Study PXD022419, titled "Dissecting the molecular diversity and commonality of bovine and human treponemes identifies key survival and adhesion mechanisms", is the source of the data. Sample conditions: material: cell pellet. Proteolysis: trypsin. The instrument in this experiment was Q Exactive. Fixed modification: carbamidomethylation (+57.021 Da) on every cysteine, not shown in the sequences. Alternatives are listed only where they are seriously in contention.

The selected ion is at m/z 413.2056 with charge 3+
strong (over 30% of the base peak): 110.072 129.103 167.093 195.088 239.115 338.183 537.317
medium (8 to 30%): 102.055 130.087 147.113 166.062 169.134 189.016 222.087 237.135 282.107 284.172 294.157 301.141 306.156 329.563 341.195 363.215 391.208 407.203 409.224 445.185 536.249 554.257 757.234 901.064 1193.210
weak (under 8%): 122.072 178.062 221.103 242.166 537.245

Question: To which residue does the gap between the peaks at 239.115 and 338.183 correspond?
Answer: It works out to 99.068, which fits valine (V) (residue mass 99.068).

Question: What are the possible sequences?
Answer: THVSEM(ox)PVGHK
Confidence: confident

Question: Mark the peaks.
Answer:
102.055: imm. E
110.072: imm. H
129.103: y1-H2O
130.087: y1-NH3
147.113: y1
167.093: GH-CO internal
195.088: GH internal
221.103: b2-H2O
237.135: HV internal
239.115: b2
284.172: y2
294.157: VGH internal
338.183: b3
341.195: y3
391.208: PVGH internal
407.203: y7 2+
536.249: b5-H2O
537.245: b10-H2O 2+
537.317: y5
554.257: b5

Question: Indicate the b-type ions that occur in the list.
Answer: b2, b3 and b5.

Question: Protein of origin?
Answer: ABC transporter, ATP-binding protein (FUT82_04210, A0A0B7GYK8, Treponema phagedenis), residues 155 to 165.

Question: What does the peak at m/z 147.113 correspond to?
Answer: m/z 147.113, ion y1, the last residue (K), charge 1+.

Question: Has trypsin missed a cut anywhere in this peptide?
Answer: The peptide contains none.